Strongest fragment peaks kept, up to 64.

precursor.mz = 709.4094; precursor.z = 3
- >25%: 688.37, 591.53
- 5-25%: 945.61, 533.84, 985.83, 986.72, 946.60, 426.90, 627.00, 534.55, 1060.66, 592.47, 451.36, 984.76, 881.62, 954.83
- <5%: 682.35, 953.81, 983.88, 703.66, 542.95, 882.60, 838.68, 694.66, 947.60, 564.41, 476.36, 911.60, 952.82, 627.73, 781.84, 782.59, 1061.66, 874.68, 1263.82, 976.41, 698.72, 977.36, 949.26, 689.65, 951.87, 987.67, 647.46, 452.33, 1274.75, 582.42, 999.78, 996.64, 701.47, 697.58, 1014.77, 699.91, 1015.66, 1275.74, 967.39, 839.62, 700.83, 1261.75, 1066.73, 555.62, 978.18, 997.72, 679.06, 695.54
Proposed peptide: [TMTpro]-K[TMTpro]DVDN[Deamidated]AYM[Oxidation]IK[TMTpro] - 99%
Mods: a TMTpro tag on the N-terminus, a TMTpro tag on K1, deamidation on N5, oxidation on M8 and a TMTpro tag on K10
Elemental formula: C76[13C]21H159N15[15N]6O28S
Precursor error: +7.2 ppm
Explained intensity: 40%
Bonds covered: 7 of 9
Species: Homo sapiens
Measured neutral mass: 2125.206 Da
Order not shown by the fragments: K1-D2, Y7-M8
Ion assignments:
426.90	b2 2+
451.36	y1
452.33	y1 isotope
476.36	b3 2+
533.84	b4 2+
564.41	y2
591.53	b5 2+
627.00	b6 2+
703.66	precursor-H2O 3+
838.68	b9 2+
874.68	y4
945.61	y5
946.60	y5 isotope
1060.66	y6
1061.66	y6 isotope

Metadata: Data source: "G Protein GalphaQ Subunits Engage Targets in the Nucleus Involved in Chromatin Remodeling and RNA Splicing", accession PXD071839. Species: Homo sapiens. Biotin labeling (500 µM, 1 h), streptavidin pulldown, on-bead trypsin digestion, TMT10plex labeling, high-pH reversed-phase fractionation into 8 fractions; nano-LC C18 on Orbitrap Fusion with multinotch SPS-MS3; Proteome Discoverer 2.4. Experimental condition: strain: HEK293A; material: cells; extract: streptavidin pulldown of biotinylated proteins; multiplexed conditions: Galphaq(Q209L)-TurboID, Galphaq(wild type)-TurboID, TurboID-CaaX control. The digest was prepared with trypsin. Recorded with CID fragmentation (instrument: Orbitrap Fusion). MS2 resolution: low (0.5 m/z tolerance).